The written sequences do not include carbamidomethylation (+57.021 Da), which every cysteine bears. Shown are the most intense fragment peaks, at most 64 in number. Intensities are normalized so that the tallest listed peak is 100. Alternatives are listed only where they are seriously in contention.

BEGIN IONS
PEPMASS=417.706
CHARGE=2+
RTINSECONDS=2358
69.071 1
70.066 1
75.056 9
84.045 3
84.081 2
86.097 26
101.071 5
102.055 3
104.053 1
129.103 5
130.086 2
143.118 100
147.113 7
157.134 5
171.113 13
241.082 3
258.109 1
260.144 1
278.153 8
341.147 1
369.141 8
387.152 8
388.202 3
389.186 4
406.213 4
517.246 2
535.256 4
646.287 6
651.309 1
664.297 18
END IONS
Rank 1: GIEEQMK
Confidence in the match: near certain, 99%
Mods: none; Molecular formula: C34H59N9O13S; Calculated monoisotopic mass: 833.3953 Da; Share of listed intensity explained: 89%; Cleavages seen: 5 of 6; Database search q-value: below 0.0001; From protein: Elongation factor G 1 (fusA, Q9HWD2); Order not shown by the fragments: G1-I2
What each peak is:
* 143.118 = a2+
* 86.097 = L/I immonium
* 664.297 = y5+
* 171.113 = b2+
* 278.153 = y2+
* 387.152 = internal-EEQ
* 369.141 = internal-EEQ-H2O
* 147.113 = y1+
* 646.287 = y5-H2O+
* 101.071 = Q immonium
* 129.103 = y1-H2O+
* 535.256 = y4+
* 406.213 = y3+
* 388.202 = y3-H2O+
* 102.055 = E immonium
* 84.045 = E-H2O immonium
* 130.086 = y1-NH3+
* 517.246 = y4-H2O+
* 84.081 = K-NH3 immonium
* 258.109 = internal-EQ
* 104.053 = M immonium
* 260.144 = y2-H2O+

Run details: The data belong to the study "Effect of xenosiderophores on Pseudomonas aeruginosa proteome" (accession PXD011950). The sample was taken from Pseudomonas aeruginosa PAO1. Experimental condition: strain: PAO1; material: cell lysate; medium: iron-starvation medium. Peptides were generated by digestion with trypsin. Instrument | Q Exactive.